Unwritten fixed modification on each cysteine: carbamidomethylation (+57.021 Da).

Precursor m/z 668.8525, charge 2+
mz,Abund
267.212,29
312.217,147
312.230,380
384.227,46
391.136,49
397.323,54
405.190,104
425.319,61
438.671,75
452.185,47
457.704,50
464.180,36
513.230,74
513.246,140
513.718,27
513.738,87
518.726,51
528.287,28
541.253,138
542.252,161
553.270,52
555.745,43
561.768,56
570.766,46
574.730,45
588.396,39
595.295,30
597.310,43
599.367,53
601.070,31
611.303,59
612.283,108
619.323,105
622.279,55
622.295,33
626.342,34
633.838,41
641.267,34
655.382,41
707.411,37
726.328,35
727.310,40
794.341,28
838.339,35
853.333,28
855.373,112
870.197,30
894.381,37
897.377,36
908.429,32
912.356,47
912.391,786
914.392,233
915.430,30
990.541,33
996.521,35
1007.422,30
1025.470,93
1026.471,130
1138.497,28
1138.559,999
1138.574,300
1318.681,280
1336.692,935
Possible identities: {"VVLLGENAHGDGR": 0.99}
PTMs: none
Molecular formula: C56H93N19O19
Monoisotopic mass: 1335.6895 Da
Mass error: +0.7 ppm
Matched intensity: 43%
Backbone bonds with an ion: 9 of 12
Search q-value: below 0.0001
Protein match: Erythromycin esterase family protein (CCNA_00910, A0A0H3C6M4)
Protein positions: 47-59
Measured neutral mass: 1335.690 Da
Residues the ladder does not order: H9-G10, D11-R13
Fragment ions:
b3	312.230
b4	425.319
y10^2	513.246
y5	541.253
y6	612.283
y12^2	619.323
b7-18	707.411
y7	726.328
y8-17	838.339
y8	855.373
y9-18	894.381
y9	912.391
b10	990.541
y10	1025.470
y11	1138.559

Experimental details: This sample is of Caulobacter vibrioides NA1000 origin. Experimental condition: strain: NA1000; medium: PYE. The enzyme used for digestion was trypsin. Mass spectrometer used: timsTOF Pro.